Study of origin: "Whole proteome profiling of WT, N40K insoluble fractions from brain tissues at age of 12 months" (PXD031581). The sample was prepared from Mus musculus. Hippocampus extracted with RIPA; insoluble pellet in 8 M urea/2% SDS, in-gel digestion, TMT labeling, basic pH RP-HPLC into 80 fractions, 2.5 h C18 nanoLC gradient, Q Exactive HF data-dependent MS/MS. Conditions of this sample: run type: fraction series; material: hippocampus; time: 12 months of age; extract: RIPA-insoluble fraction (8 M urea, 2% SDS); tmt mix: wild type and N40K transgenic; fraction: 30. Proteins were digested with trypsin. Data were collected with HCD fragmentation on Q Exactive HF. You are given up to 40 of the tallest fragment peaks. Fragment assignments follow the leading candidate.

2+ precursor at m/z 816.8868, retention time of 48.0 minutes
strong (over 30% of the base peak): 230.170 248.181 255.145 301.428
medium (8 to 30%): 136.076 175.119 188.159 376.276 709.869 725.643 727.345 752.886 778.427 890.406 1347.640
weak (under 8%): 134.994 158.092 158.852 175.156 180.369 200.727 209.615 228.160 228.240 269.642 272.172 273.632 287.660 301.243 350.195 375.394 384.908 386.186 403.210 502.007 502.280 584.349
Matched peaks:
y1	175.119
y2	272.172
y3	403.210
y4	502.280
y6	778.427
y1-NH3	158.092
y2-NH3	255.145
y3-NH3	386.186
Y immonium	136.076
cleaved tag	230.170
Call: (tmt)-M(ox)M(ox)ESDYIVMPR
Confidence in the match: secure, 99%
Other possibilities: none found
Mods: a TMT 6/10/11-plex tag on the N-terminus, oxidation on M1 and oxidation on M2
Intensity explained: 41%
Cleavages seen: 5 of 10
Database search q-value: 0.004
Neutral mass: 1631.759 Da
Order not fixed by the main ion series: M1-D5, Y6-I7